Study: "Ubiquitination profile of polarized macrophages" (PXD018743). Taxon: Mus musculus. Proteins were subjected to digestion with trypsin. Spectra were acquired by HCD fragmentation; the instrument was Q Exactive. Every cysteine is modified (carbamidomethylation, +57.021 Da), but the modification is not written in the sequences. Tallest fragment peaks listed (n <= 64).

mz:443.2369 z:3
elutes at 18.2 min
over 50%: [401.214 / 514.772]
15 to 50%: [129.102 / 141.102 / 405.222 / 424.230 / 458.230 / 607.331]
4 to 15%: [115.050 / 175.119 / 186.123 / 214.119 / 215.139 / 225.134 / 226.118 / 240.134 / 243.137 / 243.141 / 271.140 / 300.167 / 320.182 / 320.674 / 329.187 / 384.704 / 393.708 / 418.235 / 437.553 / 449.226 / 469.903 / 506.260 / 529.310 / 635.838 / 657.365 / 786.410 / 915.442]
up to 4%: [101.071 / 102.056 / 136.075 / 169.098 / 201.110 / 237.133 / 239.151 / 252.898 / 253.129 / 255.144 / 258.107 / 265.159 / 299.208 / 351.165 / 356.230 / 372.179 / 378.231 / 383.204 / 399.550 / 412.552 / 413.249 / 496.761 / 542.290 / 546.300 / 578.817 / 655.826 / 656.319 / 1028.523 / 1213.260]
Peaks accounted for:
m/z 175.119: y1 +R
m/z 401.214: y3 +PE
m/z 201.110: y3++
m/z 529.310: y4 +K
m/z 265.159: y4++
m/z 657.365: y5 +Q
m/z 329.187: y5++
m/z 786.410: y6 +E
m/z 393.708: y6++
m/z 915.442: y7 +E
m/z 458.230: y7++
m/z 1028.523: y8 +L
m/z 514.772: y8++
m/z 635.838: y9++ +K(gg)
m/z 424.230: y9+++
m/z 300.167: b2 +GK(gg)
m/z 413.249: b3 +L
m/z 542.290: b4 +E
m/z 383.204: y3-H2O
m/z 320.182: y5-H2O++
m/z 320.674: y5-NH3++
m/z 384.704: y6-H2O++
m/z 449.226: y7-H2O++
m/z 506.260: y8-NH3++
m/z 258.107: internal EQ
m/z 356.230: internal K(gg)L
m/z 372.179: internal LEE
m/z 101.071: imm Q
m/z 102.056: imm E
Ranking:
- GK(gg)LEEQKPER [99%]
PTMs: a diglycine remnant of ubiquitin on K2; Calculated mass: 1326.6892 Da; Explained intensity: 59%; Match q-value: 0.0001; Neutral mass: 1326.689 Da